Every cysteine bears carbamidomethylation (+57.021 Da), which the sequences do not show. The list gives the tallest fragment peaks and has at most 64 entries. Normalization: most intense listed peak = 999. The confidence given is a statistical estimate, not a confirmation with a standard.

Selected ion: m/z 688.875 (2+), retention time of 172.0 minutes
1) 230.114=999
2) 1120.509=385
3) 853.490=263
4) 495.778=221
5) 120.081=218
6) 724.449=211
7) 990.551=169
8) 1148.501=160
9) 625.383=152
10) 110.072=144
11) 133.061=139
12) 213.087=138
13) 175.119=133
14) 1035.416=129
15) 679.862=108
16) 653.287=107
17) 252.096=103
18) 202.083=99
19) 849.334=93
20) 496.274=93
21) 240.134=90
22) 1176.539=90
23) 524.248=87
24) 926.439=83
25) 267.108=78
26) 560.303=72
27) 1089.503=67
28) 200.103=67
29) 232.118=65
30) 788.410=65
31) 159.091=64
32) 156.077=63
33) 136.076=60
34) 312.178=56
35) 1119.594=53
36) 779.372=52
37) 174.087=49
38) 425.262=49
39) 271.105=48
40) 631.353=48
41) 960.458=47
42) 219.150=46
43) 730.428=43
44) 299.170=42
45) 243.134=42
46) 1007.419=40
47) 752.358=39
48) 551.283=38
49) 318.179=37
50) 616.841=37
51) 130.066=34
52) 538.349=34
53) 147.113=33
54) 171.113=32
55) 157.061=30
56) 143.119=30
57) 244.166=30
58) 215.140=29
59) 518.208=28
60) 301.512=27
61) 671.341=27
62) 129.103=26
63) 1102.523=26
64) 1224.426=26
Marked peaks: y(1) +R at 175.119 | y(2) +H at 312.178 | y(3) +L at 425.262 | y(4) +I at 538.349 | y(5) +S at 625.383 | y(6) +V at 724.449 | y(7) +E at 853.490 | y(8) +H at 990.551 | y(8)^2 at 495.778 | y(9) +E at 1119.594 | y(9)^2 at 560.303 | y(10)^2 +L at 616.841 | b(5) at 524.248 | b(6) +E at 653.287 | b(7) +V at 752.358 | b(3)-H2O at 240.134 | precursor-H2O^2 at 679.862 | imm. H at 110.072
Top candidate: GSLEHEVSILHR [0.90]
Monoisotopic mass: 1375.7208 Da
Explained intensity: 33%
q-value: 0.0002
Termini: one end was not made by the enzyme

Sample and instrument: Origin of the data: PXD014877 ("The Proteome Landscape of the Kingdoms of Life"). Experimental condition: organism: Gallus gallus; fraction: high-pH fraction 7. The peptides result from digestion with trypsin. Precursors were fragmented using HCD; instrument: Q Exactive.